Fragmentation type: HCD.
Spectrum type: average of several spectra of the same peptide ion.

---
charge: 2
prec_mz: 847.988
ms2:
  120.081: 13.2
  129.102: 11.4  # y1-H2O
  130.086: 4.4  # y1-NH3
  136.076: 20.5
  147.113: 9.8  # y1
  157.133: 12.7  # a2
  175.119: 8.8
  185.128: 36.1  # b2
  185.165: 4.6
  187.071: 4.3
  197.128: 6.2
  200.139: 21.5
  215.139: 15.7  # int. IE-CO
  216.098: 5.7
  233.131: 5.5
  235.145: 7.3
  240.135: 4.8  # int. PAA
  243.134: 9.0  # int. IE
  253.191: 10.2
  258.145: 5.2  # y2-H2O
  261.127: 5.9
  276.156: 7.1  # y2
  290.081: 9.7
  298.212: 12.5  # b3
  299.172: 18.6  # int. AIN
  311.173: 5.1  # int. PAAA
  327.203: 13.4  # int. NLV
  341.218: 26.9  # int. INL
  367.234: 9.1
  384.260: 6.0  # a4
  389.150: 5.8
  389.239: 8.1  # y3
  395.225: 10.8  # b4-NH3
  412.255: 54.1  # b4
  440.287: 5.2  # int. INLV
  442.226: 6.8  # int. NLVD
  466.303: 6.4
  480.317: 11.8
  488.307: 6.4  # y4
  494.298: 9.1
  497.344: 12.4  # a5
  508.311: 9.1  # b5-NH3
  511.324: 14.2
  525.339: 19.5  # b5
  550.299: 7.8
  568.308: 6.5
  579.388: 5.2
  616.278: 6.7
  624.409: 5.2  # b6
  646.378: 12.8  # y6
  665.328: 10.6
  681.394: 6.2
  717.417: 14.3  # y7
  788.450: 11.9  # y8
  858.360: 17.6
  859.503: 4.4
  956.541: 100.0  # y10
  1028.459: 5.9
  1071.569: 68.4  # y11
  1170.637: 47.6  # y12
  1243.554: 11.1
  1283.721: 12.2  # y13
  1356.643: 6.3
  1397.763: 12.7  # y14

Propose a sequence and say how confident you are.
LAINLVDPAAAGTVIEK
How sure: 99%
Other candidates: nothing close

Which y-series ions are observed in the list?
y1, y2, y3, y4, y6, y7, y8, y10, y11, y12, y13 and y14.

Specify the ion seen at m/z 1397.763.
You are looking at y14 at m/z 1397.763, which corresponds to the last 14 residues (NLVDPAAAGTVIEK), charge 1+.